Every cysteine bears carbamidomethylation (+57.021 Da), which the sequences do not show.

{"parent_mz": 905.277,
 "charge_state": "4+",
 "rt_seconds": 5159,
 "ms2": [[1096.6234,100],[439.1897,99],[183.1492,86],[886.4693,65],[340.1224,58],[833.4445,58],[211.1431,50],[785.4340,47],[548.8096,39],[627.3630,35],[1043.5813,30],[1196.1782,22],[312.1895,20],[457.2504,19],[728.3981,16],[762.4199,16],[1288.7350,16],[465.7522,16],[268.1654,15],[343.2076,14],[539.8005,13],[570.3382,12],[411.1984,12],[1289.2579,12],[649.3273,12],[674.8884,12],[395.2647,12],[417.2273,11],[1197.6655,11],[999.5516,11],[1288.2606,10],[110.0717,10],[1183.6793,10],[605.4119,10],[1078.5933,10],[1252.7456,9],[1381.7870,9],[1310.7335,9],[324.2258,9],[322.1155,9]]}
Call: DSHVPILAPLPIGFAVFLVHLATIPITGTGINPAR
How sure: 99%
Modified residues: none | Theoretical neutral mass: 3617.0497 Da | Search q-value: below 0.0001 | Stretches of unproven order: D1-H3, P5-I6, P11-G13, F14-L21, A22-I24, P33-R35
Interpreted peaks: 110.07 -> H immonium, 183.15 -> int. PI-CO, 211.14 -> int. PI, 268.17 -> int. PIG, 312.19 -> int. TIP, 322.12 -> b3-H2O+, 324.23 -> int. PIL, 340.12 -> b3+, 343.21 -> y3+, 395.26 -> int. PILA, 411.20 -> a4+, 417.23 -> b8++, 439.19 -> b4+, 457.25 -> y4+, 465.75 -> b9++, 539.80 -> y11-H2O++, 548.81 -> y11++, 570.34 -> y5+, 627.36 -> y6+, 649.33 -> b6+, 728.40 -> y7+, 762.42 -> b7+, 785.43 -> y8+, 833.44 -> b8+, 886.47 -> y9+, 999.55 -> y10+, 1043.58 -> b10+, 1078.59 -> y11-H2O+, 1096.62 -> y11+, 1196.18 -> b23-H2O++, 1252.75 -> b24-H2O++, 1288.26 -> y25++, 1310.73 -> b13+, 1381.79 -> y14+

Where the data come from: Sample: Arabidopsis thaliana. Experimental condition: strain: Col-0; material: seedling nuclei; time: 15-day-old seedlings; medium: MS medium with 1% sucrose; extract: nuclear protein extract. The digesting enzyme was trypsin. The instrument in this experiment was Q Exactive Plus.